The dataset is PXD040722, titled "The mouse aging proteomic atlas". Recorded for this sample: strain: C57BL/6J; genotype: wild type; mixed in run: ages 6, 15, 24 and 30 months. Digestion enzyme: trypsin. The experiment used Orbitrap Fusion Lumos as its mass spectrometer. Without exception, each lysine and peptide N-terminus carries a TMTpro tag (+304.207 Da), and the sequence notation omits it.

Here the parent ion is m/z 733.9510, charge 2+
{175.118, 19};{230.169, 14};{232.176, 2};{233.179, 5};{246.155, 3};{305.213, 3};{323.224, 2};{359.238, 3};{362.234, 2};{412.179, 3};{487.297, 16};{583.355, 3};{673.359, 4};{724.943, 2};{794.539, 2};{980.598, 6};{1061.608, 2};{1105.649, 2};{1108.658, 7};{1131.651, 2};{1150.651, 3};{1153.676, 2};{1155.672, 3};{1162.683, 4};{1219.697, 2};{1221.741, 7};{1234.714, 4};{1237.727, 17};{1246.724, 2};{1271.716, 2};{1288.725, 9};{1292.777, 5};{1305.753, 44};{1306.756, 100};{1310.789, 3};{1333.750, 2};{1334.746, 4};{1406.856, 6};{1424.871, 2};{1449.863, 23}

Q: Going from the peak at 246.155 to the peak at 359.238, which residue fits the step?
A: The two peaks differ by 113.083; this matches leucine or isoleucine (L/I), residue mass 113.084.

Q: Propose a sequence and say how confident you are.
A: GKGEQIAR
Estimated probability: 0.99
Other possibilities: -

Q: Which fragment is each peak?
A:
- y1, 175.118
- y4, 487.297
- b6, 1221.741
- b5, 1108.658
- b4, 980.598
- b7, 1292.777
- y6, 673.359
- y2, 246.155
- intact tag, 305.213
- y3, 359.238
- b1, 362.234
- b2, 794.539
- precursor-H2O++, 724.943

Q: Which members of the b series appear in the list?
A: b1, b2, b4, b5, b6 and b7.